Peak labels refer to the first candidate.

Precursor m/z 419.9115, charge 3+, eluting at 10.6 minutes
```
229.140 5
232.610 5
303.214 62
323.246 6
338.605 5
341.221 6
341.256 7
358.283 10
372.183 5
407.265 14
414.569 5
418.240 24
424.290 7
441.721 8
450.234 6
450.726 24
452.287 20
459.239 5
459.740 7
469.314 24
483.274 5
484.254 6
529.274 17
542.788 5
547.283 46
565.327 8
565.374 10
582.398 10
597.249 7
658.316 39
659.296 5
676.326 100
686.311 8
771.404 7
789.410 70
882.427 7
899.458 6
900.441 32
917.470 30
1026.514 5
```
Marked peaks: y2 at 303.214 | y3 at 418.240 | y4 at 547.283 | y5 at 676.326 | y6 at 789.410 | y7 at 917.470 | y7^2 at 459.239 | b3 at 341.256 | b4 at 469.314 | b5 at 582.398 | y4-H2O at 529.274 | y5-H2O at 658.316 | y5-NH3 at 659.296 | y6-H2O at 771.404 | y7-H2O at 899.458 | y7-NH3 at 900.441 | y7-H2O^2 at 450.234 | y7-NH3^2 at 450.726 | b3-H2O at 323.246 | b4-NH3 at 452.287 | b5-NH3 at 565.374 | internal-LVQ at 341.221
Top candidate: KLVQLEEDKR 0.99
Monoisotopic mass: 1256.7089 Da
Matched intensity: 82%
Backbone bonds with an ion: 6 of 9
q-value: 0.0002
Neutral mass: 1256.713 Da
Residues the ladder does not order: K1-V3, K9-R10

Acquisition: Organism of origin: Adineta vaga. Digestion of the proteins employed trypsin. Instrument of acquisition: timsTOF Pro.